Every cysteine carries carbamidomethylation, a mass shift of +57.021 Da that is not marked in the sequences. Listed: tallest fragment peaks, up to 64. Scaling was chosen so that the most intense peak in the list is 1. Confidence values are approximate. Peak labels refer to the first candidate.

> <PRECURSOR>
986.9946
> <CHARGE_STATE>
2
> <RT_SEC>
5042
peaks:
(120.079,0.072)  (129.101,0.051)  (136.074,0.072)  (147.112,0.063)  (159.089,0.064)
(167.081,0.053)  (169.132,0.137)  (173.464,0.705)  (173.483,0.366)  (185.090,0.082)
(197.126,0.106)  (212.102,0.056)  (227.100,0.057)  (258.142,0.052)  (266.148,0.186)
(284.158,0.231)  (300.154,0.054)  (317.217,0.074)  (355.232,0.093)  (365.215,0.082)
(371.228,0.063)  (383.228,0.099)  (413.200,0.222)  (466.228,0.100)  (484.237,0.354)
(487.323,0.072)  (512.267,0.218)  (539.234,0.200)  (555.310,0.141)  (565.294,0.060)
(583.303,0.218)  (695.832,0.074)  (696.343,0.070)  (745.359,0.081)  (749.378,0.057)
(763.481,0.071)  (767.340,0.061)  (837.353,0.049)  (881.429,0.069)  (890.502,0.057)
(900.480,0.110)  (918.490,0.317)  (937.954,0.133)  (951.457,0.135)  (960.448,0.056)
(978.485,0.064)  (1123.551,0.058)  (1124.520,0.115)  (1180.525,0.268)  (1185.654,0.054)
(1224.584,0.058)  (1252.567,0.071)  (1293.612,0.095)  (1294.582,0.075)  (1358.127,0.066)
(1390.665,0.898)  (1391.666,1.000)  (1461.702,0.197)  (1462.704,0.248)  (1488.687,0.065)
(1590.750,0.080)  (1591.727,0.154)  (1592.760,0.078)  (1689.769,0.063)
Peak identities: 539.234 y4, 767.340 y6 +LD, 951.457 y8 +AL, 1180.525 y11 +GGD, 1293.612 y12 +I, 1390.665 y13 +P, 695.832 y13++, 1461.702 y14 +A, 1590.750 y15 +E, 197.126 b2 +VP, 284.158 b3 +S, 383.228 b4 +V, 512.267 b5 +E, 583.303 b6 +A, 266.148 b3-H2O, 365.215 b4-H2O, 565.294 b6-H2O, 169.132 a2, 355.232 a4, 555.310 a6, 300.154 int. VEA, 413.200 int. PSVE, 484.237 int. PSVEA, 120.079 immonium F, 1391.666 y13 M+1, 1462.704 y14 M+1
Rank 1: VPSVEAPIGGDALLDCGFR (secure)
Mods: only the fixed ones; Formula: C86H137N23O28S; Precursor mass error: +1.1 ppm; Bonds covered: 10 of 18; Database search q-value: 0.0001; Taxon: Labeo rohita; Order not fixed by the main ion series: V1-P2, G9-D11, A12-L13, L14-D15, C16-R19

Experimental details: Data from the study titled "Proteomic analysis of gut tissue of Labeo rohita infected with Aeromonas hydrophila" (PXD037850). The biological material was derived from Labeo rohita. Recorded for this sample: material: intestine tissue; treatment: vehicle (PBS injection); time: 48 hours post infection. Enzyme: trypsin. Instrument: Orbitrap Fusion; fragmentation: HCD.